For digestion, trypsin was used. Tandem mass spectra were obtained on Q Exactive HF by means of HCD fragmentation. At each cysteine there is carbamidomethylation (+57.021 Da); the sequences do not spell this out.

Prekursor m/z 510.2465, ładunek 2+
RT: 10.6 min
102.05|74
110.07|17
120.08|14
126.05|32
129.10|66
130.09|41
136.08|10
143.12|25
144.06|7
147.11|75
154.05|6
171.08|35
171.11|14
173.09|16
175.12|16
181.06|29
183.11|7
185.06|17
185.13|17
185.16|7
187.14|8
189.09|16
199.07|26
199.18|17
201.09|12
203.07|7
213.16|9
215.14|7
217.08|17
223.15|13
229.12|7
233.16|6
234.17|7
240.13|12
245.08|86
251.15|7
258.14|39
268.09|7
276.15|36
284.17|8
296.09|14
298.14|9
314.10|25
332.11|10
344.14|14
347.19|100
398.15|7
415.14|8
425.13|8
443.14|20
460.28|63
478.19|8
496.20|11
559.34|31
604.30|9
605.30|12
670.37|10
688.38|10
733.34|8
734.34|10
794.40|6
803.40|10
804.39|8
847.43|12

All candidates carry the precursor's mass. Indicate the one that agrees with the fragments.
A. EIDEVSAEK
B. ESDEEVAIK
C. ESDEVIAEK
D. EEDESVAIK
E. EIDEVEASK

C (ESDEVIAEK).

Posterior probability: 0.99
Assignments:
| m/z | ion |
|---|---|
| 147.11 | y1 |
| 276.15 | y2 |
| 347.19 | y3 |
| 460.28 | y4 |
| 559.34 | y5 |
| 688.38 | y6 |
| 803.40 | y7 |
| 217.08 | b2 |
| 332.11 | b3 |
| 129.10 | y1-H2O |
| 130.09 | y1-NH3 |
| 258.14 | y2-H2O |
| 670.37 | y6-H2O |
| 199.07 | b2-H2O |
| 314.10 | b3-H2O |
| 443.14 | b4-H2O |
| 102.05 | a1 |
| 189.09 | a2 |
| 173.09 | internal-AE-CO |
| 185.06 | internal-SD-H2O |
| 185.13 | internal-IA |
| 185.16 | internal-VI-CO |
| 201.09 | internal-AE |
| 203.07 | internal-SD |
| 213.16 | internal-VI |
| 229.12 | internal-EV |
| 245.08 | internal-DE |
| 344.14 | internal-DEV |